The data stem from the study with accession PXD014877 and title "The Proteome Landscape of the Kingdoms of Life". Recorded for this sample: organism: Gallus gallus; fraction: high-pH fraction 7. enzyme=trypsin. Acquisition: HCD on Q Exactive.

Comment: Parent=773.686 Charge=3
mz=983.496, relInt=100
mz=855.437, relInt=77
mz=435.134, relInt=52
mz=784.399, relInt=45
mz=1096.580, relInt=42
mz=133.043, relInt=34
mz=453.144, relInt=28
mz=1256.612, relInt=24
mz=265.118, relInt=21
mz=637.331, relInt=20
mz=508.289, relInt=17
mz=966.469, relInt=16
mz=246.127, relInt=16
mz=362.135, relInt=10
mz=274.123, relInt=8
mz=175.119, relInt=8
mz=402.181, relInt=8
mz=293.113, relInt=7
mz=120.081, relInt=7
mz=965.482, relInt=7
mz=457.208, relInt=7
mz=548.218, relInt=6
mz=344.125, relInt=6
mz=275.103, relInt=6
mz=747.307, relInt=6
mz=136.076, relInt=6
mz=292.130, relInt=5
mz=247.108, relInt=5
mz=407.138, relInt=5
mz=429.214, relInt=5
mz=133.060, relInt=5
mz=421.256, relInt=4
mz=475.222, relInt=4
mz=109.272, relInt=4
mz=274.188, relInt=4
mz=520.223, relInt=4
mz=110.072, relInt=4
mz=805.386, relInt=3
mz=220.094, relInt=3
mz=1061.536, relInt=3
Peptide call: RGSDELFSTC(cam)VTNGPFIMSSN (possible)
Explained peaks: 120.081 -> imm F | 133.043 -> imm C(cam) | 133.060 -> y1 | 220.094 -> y2 | 805.386 -> b7